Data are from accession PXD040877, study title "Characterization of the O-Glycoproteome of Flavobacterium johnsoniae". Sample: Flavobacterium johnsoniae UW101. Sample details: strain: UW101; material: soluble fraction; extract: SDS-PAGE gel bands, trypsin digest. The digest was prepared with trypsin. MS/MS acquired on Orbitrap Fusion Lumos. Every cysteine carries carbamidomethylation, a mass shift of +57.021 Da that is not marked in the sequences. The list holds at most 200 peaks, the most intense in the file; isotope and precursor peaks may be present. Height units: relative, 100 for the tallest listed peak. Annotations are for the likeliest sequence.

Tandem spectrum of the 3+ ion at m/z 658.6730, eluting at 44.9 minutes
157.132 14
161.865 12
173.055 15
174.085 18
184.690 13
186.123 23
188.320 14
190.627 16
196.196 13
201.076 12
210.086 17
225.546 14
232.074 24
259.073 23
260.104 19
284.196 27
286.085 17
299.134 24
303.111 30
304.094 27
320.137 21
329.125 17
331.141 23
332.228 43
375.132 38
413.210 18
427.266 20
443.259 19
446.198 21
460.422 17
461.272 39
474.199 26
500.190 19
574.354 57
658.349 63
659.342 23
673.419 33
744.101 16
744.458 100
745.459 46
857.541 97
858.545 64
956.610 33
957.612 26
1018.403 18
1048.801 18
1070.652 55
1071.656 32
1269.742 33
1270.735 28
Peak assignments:
332.228,y3
461.272,y4
574.354,y5
673.419,y6
744.458,y7
857.541,y8
956.610,y9
1070.652,y10
1269.742,y12
173.055,b2
304.094,b3
375.132,b4
474.199,b5
1018.403,b10
443.259,y4-H2O
286.085,b3-H2O
186.123,GK internal
232.074,CA internal
260.104,VC internal
284.196,VIA internal
303.111,CAA internal
331.141,AVC internal
413.210,AQNV internal
745.459,y7 M+1
858.545,y8 M+1
957.612,y9 M+1
1071.656,y10 M+1
1270.735,y12 M+1
Leading candidate: N[Deamidated]GMAVCAAQNVIAVIEGKK [98%]
Mods: deamidation on N1
Molecular formula: C83H144N24O27S2
Theoretical neutral mass: 1973.0074 Da
Mass error: -5.2 ppm
Explained intensity: 70%
Bond coverage: 13 of 18
From protein: Glyoxylate/hydroxypyruvate reductase B (Fjoh_1909, A5FIN4)
Stretches of unproven order: N1-G2, C6-A7, A8-Q9, G17-K19